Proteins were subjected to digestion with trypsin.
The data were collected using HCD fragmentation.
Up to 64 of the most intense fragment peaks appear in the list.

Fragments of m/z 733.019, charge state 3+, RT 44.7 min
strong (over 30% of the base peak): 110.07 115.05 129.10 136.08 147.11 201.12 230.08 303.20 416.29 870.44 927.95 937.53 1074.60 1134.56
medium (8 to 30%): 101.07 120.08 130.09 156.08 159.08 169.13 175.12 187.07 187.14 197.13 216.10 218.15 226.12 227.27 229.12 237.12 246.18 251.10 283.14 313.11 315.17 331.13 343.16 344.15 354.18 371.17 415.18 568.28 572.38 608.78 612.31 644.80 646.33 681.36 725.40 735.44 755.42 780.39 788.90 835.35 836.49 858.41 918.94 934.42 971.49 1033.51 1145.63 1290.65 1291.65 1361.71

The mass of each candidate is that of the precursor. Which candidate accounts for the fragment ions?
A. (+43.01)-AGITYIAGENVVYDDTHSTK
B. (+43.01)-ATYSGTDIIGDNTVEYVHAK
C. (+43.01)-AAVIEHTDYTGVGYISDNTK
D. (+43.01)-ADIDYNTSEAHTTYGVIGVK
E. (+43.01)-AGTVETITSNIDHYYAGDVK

D; (+43.01)-ADIDYNTSEAHTTYGVIGVK.

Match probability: 85%
Peak assignments: 110.07 = H immonium; 115.05 = b1; 129.10 = y1-H2O; 130.09 = y1-NH3; 136.08 = Y immonium; 147.11 = y1; 201.12 = internal-DI-CO; 216.10 = internal-NT; 229.12 = internal-DI; 230.08 = b2; 246.18 = y2; 303.20 = y3; 315.17 = a3; 343.16 = b3; 344.15 = internal-DID; 416.29 = y4; 572.38 = y6; 681.36 = y13++; 735.44 = y7; 780.39 = y15-NH3++; 788.90 = y15++; 836.49 = y8; 870.44 = y16++; 918.94 = y17-H2O++; 927.95 = y17++; 937.53 = y9; 1074.60 = y10; 1145.63 = y11; 1361.71 = y13